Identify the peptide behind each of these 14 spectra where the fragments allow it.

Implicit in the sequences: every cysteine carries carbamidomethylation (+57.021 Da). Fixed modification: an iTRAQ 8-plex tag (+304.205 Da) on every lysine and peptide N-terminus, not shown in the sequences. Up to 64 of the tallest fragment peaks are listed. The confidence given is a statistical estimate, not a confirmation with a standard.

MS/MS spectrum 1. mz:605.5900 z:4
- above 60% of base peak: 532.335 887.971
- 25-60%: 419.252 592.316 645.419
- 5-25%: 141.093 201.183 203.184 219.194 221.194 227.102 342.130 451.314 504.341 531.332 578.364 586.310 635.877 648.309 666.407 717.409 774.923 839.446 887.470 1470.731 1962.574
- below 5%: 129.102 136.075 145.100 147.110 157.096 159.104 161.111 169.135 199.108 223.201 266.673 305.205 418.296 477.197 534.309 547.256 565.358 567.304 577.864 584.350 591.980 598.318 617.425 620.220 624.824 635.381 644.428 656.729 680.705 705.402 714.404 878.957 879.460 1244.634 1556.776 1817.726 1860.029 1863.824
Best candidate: NLLPEDYDGKTNK
Conf.: secure
Precursor mass error: -8.8 ppm
Matched intensity: 70%
Identified fragments:
* 136.075 = Imm-Y
* 199.108 = internal PE-CO
* 227.102 = internal PE
* 342.130 = internal PED
* 419.252 = b1
* 451.314 = y1
* 504.341 = a2
* 532.335 = b2
* 565.358 = y2
* 578.364 = y5 2+
* 592.316 = y10 3+
* 617.425 = a3
* 620.220 = internal PEDYD
* 635.877 = y6 2+
* 645.419 = b3
* 666.407 = y3
* 717.409 = y7 2+
* 774.923 = y8 2+
* 839.446 = y9 2+
* 878.957 = y10-H2O 2+
* 879.460 = y10-NH3 2+
* 887.971 = y10 2+

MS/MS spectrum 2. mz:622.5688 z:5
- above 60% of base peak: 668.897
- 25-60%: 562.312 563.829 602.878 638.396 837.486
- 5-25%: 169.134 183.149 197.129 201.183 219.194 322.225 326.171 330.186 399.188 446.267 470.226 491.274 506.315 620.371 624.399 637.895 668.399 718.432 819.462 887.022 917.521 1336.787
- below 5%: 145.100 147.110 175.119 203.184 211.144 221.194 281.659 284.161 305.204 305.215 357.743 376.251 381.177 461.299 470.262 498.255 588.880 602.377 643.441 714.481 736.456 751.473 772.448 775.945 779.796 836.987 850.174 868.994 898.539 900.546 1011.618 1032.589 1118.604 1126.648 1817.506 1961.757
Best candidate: ADAPIKAPVSDVPIDLFSGKR
Conf.: secure
Precursor mass error: -1.1 ppm
Matched intensity: 81%
Identified fragments:
* 169.134 = internal PV-CO
* 175.119 = y1
* 183.149 = internal PI-CO
* 197.129 = internal PV
* 211.144 = internal PI
* 284.161 = internal PVS
* 305.215 = whole tag
* 326.171 = internal PID
* 376.251 = b1
* 399.188 = internal PVSD
* 446.267 = y9 3+
* 491.274 = b2
* 498.255 = internal PVSDV
* 506.315 = y6 2+
* 562.312 = b3
* 563.829 = y7 2+
* 602.878 = b6 2+
* 620.371 = y8 2+
* 638.396 = b7 2+
* 643.441 = internal PIK
* 668.897 = y9 2+
* 714.481 = internal APIK
* 718.432 = y10 2+
* 736.456 = b9 2+
* 751.473 = y4
* 772.448 = b5
* 775.945 = y11 2+
* 779.796 = y16 3+
* 819.462 = y12 2+
* 837.486 = b11 2+
* 868.994 = y13 2+
* 887.022 = b12 2+
* 898.539 = y5
* 917.521 = y14 2+
* 1011.618 = y6
* 1126.648 = y7
* 1336.787 = y9

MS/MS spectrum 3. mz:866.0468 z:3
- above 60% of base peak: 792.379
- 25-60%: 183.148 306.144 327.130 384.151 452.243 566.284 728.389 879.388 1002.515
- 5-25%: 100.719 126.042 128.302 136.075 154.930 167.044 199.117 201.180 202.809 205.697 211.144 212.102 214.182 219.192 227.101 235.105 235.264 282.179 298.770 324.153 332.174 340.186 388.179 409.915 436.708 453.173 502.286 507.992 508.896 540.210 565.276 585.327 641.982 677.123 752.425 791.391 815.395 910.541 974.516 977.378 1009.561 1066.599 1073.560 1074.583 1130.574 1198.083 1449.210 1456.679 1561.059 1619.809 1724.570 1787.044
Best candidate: M[+15.9949]NPEPIAGPNDYPLESM[+15.9949]AS[+79.9663]F
Conf.: secure
Precursor mass error: -1.2 ppm
Matched intensity: 70%
Identified fragments:
* 136.075 = Imm-Y
* 183.148 = internal PI-CO
* 211.144 = internal PI
* 212.102 = internal NP
* 227.101 = internal PE
* 235.105 = y2-H3PO4
* 282.179 = internal PIA
* 306.144 = y3-H3PO4
* 324.153 = internal PEP
* 327.130 = internal PND
* 340.186 = internal EPI
* 384.151 = internal GPND
* 452.243 = b1
* 453.173 = y4-H3PO4
* 502.286 = b2-CH4SO
* 540.210 = y5-H3PO4
* 566.284 = b2
* 728.389 = b4-CH4SO
* 792.379 = b4
* 879.388 = y8-H3PO4
* 974.516 = a6
* 977.378 = y8
* 1002.515 = b6
* 1009.561 = b7-CH4SO
* 1073.560 = b7
* 1130.574 = b8
* 1456.679 = b11

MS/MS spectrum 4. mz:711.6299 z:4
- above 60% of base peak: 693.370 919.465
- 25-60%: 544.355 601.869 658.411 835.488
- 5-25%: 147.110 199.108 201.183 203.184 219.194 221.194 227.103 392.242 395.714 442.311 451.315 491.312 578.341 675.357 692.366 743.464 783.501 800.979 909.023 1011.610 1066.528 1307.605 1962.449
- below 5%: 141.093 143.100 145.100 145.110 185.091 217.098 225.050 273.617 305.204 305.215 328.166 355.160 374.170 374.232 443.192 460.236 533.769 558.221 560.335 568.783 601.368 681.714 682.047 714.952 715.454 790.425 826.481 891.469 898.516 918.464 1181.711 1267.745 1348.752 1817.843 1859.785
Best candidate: SVSDP[+15.9949]EFCDGLIDGFKK with an M+1 precursor
Conf.: secure
Matched intensity: 48%
Identified fragments:
* 305.215 = whole tag
* 392.242 = b1
* 442.311 = y2 2+
* 451.315 = y1
* 491.312 = b2
* 544.355 = y4 2+
* 560.335 = b3-H2O
* 578.341 = b3
* 601.869 = y5 2+
* 658.411 = y6 2+
* 675.357 = b4-H2O
* 693.370 = b4
* 714.952 = y7 2+
* 715.454 = y7 2+ iso1
* 743.464 = y8 2+
* 800.979 = y9 2+

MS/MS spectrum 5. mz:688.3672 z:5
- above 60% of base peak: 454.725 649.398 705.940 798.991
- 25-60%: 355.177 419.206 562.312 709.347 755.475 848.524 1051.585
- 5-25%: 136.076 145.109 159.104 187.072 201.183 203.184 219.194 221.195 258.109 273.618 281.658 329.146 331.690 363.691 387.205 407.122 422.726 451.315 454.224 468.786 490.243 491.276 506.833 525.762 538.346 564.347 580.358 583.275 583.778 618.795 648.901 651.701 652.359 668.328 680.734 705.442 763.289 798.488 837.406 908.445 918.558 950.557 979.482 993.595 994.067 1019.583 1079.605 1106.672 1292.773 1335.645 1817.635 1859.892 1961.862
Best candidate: GEAM[+15.9949]QAAADAVDSGM[+15.9949]VSVIGLDKEK with an M+1 precursor
Conf.: secure
Matched intensity: 53%
Identified fragments:
* 187.072 = internal AD
* 258.109 = internal AAD
* 329.146 = internal AAAD
* 407.122 = internal DSGM[+15.9949]
* 451.315 = y1
* 491.276 = b2
* 506.833 = y3 2+
* 562.312 = b3
* 564.347 = y4 2+
* 580.358 = y2
* 649.398 = y6 2+
* 705.940 = y7 2+
* 709.347 = b4
* 755.475 = y8 2+
* 798.991 = y9 2+
* 837.406 = b5
* 848.524 = y10 2+
* 908.445 = b6
* 918.558 = y12-CH4SO 2+
* 950.557 = y12 2+
* 979.482 = b7
* 994.067 = y13 2+
* 1019.583 = y14-CH4SO 2+
* 1051.585 = y14 2+
* 1335.645 = b11

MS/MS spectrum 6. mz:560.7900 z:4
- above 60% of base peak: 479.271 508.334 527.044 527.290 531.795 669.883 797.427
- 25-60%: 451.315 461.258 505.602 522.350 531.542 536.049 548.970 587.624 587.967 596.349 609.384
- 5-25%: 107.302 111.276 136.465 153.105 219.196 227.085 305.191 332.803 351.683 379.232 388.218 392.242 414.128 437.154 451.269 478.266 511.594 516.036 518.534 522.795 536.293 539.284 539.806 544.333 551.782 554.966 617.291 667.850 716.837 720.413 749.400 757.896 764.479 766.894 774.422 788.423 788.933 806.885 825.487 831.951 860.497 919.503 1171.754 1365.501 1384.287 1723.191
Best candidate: no confident match

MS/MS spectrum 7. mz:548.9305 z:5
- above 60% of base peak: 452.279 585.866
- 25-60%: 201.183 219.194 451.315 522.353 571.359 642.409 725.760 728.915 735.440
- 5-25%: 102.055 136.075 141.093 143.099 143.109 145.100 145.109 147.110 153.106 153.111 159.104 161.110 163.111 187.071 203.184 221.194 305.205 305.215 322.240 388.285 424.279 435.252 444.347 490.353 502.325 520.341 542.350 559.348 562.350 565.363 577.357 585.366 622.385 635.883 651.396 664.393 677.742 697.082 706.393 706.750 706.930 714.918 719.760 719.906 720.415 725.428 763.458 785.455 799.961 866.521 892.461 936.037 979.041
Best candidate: FIGSKEGEISKEAK with an M+1 precursor
Conf.: secure
Matched intensity: 65%
Identified fragments:
* 102.055 = Imm-E
* 187.071 = internal EG
* 305.215 = whole tag
* 451.315 = y1
* 452.279 = b1
* 502.325 = internal SK-H2O
* 520.341 = internal SK
* 522.353 = y2
* 542.350 = y4 2+
* 562.350 = b5-H2O 2+
* 565.363 = b2
* 571.359 = b5 2+
* 577.357 = y5-NH3 2+
* 585.866 = y5 2+
* 622.385 = b3
* 635.883 = b6 2+
* 642.409 = y6 2+
* 651.396 = y3
* 664.393 = b7 2+
* 677.742 = y10 3+
* 697.082 = b11 3+
* 706.393 = internal GSKE
* 706.750 = y11 3+
* 706.930 = y7 2+
* 719.906 = b8-H2O 2+
* 720.415 = internal SKEA
* 725.760 = y12 3+
* 728.915 = b8 2+
* 735.440 = y8 2+
* 763.458 = y13 3+
* 785.455 = b9 2+
* 799.961 = y9 2+

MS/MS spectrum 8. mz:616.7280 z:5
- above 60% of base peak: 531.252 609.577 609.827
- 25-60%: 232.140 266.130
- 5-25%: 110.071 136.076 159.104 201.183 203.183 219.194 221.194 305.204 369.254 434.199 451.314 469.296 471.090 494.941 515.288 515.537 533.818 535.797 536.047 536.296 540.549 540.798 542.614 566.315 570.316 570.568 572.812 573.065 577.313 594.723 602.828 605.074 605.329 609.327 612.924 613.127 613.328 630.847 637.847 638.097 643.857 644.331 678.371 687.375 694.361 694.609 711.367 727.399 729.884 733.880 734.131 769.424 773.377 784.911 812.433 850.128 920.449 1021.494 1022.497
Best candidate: KAEEYGSHDKTFEIPSDGR with an M+1 precursor
Conf.: secure
Matched intensity: 43%
Identified fragments:
* 110.071 = Imm-H
* 136.076 = Imm-Y
* 232.140 = y2
* 266.130 = y5 2+
* 369.254 = b1 2+
* 434.199 = y4
* 469.296 = b3 2+
* 531.252 = y5
* 533.818 = b4 2+
* 542.614 = b9 3+
* 612.924 = prec-H2O 5+
* 613.127 = prec-NH3 5+
* 613.328 = prec-NH3 5+ iso1
* 643.857 = b6 2+
* 644.331 = y6
* 678.371 = b7-H2O 2+
* 687.375 = b7 2+
* 727.399 = y10 2+
* 769.424 = b12 3+
* 773.377 = y7
* 784.911 = y11 2+
* 812.433 = b13 3+
* 850.128 = b14 3+
* 920.449 = y8
* 1021.494 = y9
* 1022.497 = y9 iso1

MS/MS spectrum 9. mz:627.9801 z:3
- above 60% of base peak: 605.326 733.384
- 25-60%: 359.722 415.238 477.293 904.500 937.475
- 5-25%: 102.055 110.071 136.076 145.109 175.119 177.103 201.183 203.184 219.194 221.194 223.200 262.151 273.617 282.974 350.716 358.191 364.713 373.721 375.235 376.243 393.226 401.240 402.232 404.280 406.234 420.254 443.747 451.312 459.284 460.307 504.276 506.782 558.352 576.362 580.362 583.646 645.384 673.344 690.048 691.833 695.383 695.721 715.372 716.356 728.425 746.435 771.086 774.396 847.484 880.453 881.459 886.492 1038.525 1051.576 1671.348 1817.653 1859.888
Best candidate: ATVS[+79.9663]TTGFQTEISR
Conf.: probable
Alternative assignments: ATVST[+79.9663]TGFQTEISR (outside chance)
Precursor mass error: -0.2 ppm
Matched intensity: 47%
Identified fragments (first sequence):
* 102.055 = Imm-E
* 175.119 = y1
* 262.151 = y2
* 358.191 = y6-H2O 2+
* 375.235 = y3
* 459.284 = b2-H2O
* 477.293 = b2
* 504.276 = y4
* 558.352 = b3-H2O
* 576.362 = b3
* 605.326 = y5
* 645.384 = b4-H3PO4
* 715.372 = y6-H2O
* 716.356 = y6-NH3
* 733.384 = y6
* 746.435 = b5-H3PO4
* 847.484 = b6-H3PO4
* 880.453 = y7
* 904.500 = b7-H3PO4
* 937.475 = y8
* 1038.525 = y9
* 1051.576 = b8-H3PO4

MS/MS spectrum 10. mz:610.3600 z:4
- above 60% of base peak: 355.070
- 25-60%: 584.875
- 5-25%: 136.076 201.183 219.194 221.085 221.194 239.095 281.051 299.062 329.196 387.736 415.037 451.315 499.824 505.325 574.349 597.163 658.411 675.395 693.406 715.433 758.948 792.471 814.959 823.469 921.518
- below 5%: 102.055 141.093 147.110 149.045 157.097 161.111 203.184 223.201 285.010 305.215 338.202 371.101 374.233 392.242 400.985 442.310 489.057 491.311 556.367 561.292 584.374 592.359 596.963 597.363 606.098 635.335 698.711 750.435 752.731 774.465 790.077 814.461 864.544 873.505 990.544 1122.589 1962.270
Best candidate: SISTVESNFGIDKK with an M+1 precursor
Conf.: secure
Matched intensity: 42%
Identified fragments:
* 102.055 = Imm-E
* 305.215 = whole tag
* 392.242 = b1
* 442.310 = y2 2+
* 451.315 = y1
* 491.311 = y3-NH3 2+
* 499.824 = y3 2+
* 505.325 = b2
* 556.367 = y4 2+
* 574.349 = b3-H2O
* 584.875 = y5 2+
* 592.359 = b3
* 658.411 = y6 2+
* 675.395 = b4-H2O
* 693.406 = b4
* 715.433 = y7 2+
* 750.435 = y8-NH3 2+
* 758.948 = y8 2+
* 774.465 = b5-H2O
* 792.471 = b5
* 814.461 = y9-H2O 2+
* 814.959 = y9-NH3 2+
* 823.469 = y9 2+
* 921.518 = b6
* 990.544 = b7-H2O
* 1122.589 = b8

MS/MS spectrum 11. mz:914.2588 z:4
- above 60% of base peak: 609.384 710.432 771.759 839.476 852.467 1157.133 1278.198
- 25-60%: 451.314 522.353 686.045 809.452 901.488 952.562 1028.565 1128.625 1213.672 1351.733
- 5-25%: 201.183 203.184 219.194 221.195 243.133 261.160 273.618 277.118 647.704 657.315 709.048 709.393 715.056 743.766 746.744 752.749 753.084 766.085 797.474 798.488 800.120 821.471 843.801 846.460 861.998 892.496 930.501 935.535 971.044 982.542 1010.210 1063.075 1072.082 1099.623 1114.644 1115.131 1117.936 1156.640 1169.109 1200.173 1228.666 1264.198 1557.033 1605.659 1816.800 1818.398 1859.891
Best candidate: RVVSTEQGKEFADSLGIEFLETSAK
Conf.: secure
Precursor mass error: -0.5 ppm
Matched intensity: 78%
Identified fragments:
* 243.133 = internal IE
* 261.160 = internal FL
* 277.118 = internal EF
* 451.314 = y1
* 522.353 = y2
* 609.384 = y3
* 647.704 = b12 3+
* 686.045 = b13 3+
* 710.432 = y4
* 715.056 = b14 3+
* 752.749 = b15 3+
* 753.084 = b15 3+ iso1
* 771.759 = b16 3+
* 797.474 = b9 2+
* 809.452 = b17 3+
* 821.471 = y5-H2O
* 839.476 = y5
* 852.467 = b18 3+
* 861.998 = b10 2+
* 901.488 = b19 3+
* 935.535 = b11 2+
* 952.562 = y6
* 971.044 = b12 2+
* 1028.565 = b13 2+
* 1063.075 = b14-H2O 2+
* 1072.082 = b14 2+
* 1099.623 = y7
* 1128.625 = b15 2+
* 1157.133 = b16 2+
* 1213.672 = b17 2+
* 1228.666 = y8
* 1278.198 = b18 2+
* 1351.733 = b19 2+

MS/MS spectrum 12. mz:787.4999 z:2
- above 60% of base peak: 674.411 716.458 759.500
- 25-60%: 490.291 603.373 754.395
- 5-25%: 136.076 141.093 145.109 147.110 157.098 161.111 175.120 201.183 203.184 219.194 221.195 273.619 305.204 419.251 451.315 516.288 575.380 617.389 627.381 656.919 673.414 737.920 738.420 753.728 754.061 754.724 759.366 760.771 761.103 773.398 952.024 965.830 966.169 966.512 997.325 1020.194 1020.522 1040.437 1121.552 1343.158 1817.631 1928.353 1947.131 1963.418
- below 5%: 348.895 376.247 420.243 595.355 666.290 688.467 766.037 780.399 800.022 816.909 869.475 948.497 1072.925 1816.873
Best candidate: unknown

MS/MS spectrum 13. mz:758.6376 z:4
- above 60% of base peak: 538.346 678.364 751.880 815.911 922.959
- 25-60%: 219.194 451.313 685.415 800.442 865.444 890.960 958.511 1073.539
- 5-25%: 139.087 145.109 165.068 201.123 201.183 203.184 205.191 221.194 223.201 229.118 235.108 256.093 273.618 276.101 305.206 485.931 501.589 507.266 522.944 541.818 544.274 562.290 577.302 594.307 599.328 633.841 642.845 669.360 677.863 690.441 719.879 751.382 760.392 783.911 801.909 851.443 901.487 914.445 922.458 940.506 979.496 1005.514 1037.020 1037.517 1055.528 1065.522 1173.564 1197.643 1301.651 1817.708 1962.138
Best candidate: TKEDDSAM[+15.9949]QVDIDGTDFSK with an M+1 precursor
Conf.: probable
Matched intensity: 70%
Identified fragments:
* 201.123 = internal DI-CO
* 229.118 = internal DI
* 235.108 = internal FS
* 276.101 = internal M[+15.9949]Q
* 305.206 = whole tag
* 451.313 = y1
* 538.346 = y2
* 541.818 = b4 2+
* 599.328 = b5 2+
* 633.841 = b6-H2O 2+
* 642.845 = b6 2+
* 669.360 = b7-H2O 2+
* 678.364 = b7 2+
* 685.415 = y3
* 751.880 = b8 2+
* 800.442 = y4
* 815.911 = b9 2+
* 865.444 = b10 2+
* 901.487 = y5
* 914.445 = b11-NH3 2+
* 922.959 = b11 2+
* 940.506 = y6-H2O
* 958.511 = y6
* 979.496 = b12 2+
* 1037.020 = b13 2+
* 1037.517 = b13 2+ iso1
* 1055.528 = y7-H2O
* 1065.522 = b14 2+
* 1073.539 = y7
* 1173.564 = b16 2+
* 1197.643 = b5
* 1301.651 = y9

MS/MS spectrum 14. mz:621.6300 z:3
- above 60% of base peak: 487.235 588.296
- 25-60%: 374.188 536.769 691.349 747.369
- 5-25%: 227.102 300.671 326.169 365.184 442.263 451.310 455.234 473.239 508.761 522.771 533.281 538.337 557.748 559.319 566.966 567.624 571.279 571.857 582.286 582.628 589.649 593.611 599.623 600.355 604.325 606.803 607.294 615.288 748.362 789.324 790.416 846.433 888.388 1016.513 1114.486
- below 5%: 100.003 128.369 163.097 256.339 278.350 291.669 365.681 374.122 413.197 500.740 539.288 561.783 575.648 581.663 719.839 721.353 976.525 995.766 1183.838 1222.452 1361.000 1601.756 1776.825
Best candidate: no reliable match

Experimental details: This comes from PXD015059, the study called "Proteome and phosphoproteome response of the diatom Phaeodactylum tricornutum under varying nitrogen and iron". This one is from Phaeodactylum tricornutum. Data were collected on LTQ Orbitrap Velos.